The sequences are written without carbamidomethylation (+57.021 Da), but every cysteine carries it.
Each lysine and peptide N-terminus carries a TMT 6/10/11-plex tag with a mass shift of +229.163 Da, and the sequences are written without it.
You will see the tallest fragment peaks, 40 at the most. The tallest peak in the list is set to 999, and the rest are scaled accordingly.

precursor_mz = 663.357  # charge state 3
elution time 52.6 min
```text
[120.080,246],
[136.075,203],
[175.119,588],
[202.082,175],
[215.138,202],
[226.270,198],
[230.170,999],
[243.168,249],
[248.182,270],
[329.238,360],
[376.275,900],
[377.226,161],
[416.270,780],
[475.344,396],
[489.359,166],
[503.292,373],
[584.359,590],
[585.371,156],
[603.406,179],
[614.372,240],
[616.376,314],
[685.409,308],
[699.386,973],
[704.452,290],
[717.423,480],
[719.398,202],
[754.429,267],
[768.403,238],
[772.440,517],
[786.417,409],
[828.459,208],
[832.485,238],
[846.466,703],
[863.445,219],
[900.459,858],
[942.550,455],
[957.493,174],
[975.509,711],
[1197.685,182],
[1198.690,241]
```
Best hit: VSPADSNLEETLNTLR
Estimated probability: 0.99
Could also be: nothing close
Modified residues: only the fixed ones
Calculated monoisotopic mass: 1987.0425 Da
Matched intensity: 59%
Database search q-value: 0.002
Residues the ladder does not order: P3-A4, N13-L15
Peak identities:
```text
[120.080,246] [?],
[136.075,203] [?],
[175.119,588] [y1],
[202.082,175] [int SN],
[215.138,202] [int TL],
[226.270,198] [?],
[230.170,999] [tag ion],
[243.168,249] [?],
[248.182,270] [?],
[329.238,360] [b1],
[376.275,900] [?],
[377.226,161] [?],
[416.270,780] [b2],
[475.344,396] [?],
[489.359,166] [?],
[503.292,373] [y4],
[584.359,590] [b4],
[585.371,156] [?],
[603.406,179] [?],
[614.372,240] [?],
[616.376,314] [y5],
[685.409,308] [?],
[699.386,973] [b5],
[704.452,290] [?],
[717.423,480] [y6],
[719.398,202] [?],
[754.429,267] [?],
[768.403,238] [b6-H2O],
[772.440,517] [?],
[786.417,409] [b6],
[828.459,208] [y7-H2O],
[832.485,238] [?],
[846.466,703] [y7],
[863.445,219] [?],
[900.459,858] [b7],
[942.550,455] [?],
[957.493,174] [y8-H2O],
[975.509,711] [y8],
[1197.685,182] [?],
[1198.690,241] [?]
```

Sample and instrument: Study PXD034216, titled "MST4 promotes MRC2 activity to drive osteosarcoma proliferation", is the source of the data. Material from Homo sapiens was analysed. Conditions of this sample: strain: SaOS-2; material: osteosarcoma cells; tmt mix: MST4 overexpression and empty vector control, three replicates each. Protease for the digest: trypsin. The fragmentation method was HCD, and the measurements were made on Orbitrap Fusion.